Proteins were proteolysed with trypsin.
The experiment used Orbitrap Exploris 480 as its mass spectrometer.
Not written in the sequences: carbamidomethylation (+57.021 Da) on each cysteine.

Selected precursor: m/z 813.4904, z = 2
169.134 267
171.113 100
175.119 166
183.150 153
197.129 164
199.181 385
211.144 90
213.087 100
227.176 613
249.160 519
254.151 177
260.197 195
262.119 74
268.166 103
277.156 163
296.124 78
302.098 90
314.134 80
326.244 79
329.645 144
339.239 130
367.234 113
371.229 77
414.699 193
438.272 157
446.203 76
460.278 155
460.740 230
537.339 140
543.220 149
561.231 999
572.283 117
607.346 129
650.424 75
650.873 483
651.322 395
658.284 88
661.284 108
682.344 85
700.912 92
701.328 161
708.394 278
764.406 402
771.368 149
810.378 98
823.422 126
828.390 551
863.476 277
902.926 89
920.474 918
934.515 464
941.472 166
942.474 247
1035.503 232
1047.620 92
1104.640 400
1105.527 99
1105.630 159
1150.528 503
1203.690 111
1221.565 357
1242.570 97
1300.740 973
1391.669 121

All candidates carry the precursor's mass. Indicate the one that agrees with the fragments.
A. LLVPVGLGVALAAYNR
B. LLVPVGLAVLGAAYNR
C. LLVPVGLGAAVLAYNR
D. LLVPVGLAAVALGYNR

LLVPVGLAVLGAAYNR, choice B.

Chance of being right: 0.99
Explained peaks:
m/z 175.12: y1+
m/z 199.18: a2+
m/z 227.18: b2+
m/z 254.15: internal PVG
m/z 326.24: b3+
m/z 367.23: internal PVGL
m/z 438.27: internal PVGLA
m/z 537.34: internal PVGLAV
m/z 650.87: y13++
m/z 651.32: y6+
m/z 764.41: y7+
m/z 863.48: y8+
m/z 934.52: y9+
m/z 1203.69: y12+
m/z 1300.74: y13+
Probable second peptide in the scan: LYPGGSFDPLGLADDPDTFAELK (3+, m/z 813.40): y2+ 260.20, b2+ 277.16, y4+ 460.28, y5+ 607.35, y6+ 708.39, y7+ 823.42, y8+ 920.47, y9+ 1035.50, y10+ 1150.53, y11+ 1221.57, y13+ 1391.67